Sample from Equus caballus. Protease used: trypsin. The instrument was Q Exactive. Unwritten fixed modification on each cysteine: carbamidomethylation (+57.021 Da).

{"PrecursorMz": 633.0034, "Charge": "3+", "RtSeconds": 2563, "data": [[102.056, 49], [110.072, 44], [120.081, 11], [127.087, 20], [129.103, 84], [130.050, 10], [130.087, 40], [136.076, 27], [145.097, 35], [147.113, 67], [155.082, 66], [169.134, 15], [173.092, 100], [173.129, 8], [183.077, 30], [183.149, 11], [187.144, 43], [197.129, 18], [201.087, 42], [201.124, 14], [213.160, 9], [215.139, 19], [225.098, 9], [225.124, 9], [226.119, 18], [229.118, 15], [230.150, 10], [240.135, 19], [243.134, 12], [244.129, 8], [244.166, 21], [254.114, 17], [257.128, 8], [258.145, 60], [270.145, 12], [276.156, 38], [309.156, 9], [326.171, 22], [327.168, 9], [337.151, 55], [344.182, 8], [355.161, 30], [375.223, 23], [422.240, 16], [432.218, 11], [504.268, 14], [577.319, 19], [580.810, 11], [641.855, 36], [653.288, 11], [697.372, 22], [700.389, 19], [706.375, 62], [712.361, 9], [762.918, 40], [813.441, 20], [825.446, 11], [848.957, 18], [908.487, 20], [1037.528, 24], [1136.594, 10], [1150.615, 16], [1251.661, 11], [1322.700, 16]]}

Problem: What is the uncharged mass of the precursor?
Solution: The m/z less the proton mass (1.00728), all multiplied by 3, is 1895.988 Da.

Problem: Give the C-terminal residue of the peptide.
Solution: It is lysine (K).

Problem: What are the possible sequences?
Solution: {"EAATLESERPLPVEVEK": "99%"}

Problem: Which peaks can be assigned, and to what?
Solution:
a1 102.056
y1-H2O 129.103
y1-NH3 130.087
y1 147.113
PV-CO internal 169.134
a2 173.092
b2-H2O 183.077
TL-CO internal 187.144
PV internal 197.129
b2 201.087
VE-CO internal 201.124
TL internal 215.139
LE-H2O internal 225.124
VE internal 229.118
LE internal 243.134
a3 244.129
b3-H2O 254.114
y2-H2O 258.145
y2 276.156
PVE internal 326.171
TLE internal 344.182
b4-H2O 355.161
y3 375.223
y4 504.268
y11++ 641.855
b13++ 697.372
y6 700.389
y12++ 706.375
y13++ 762.918
y14++ 813.441
y15++ 848.957

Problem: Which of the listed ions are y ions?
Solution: y1, y2, y3, y4, y6, y11, y12, y13, y14 and y15.

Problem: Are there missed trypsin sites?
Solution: None.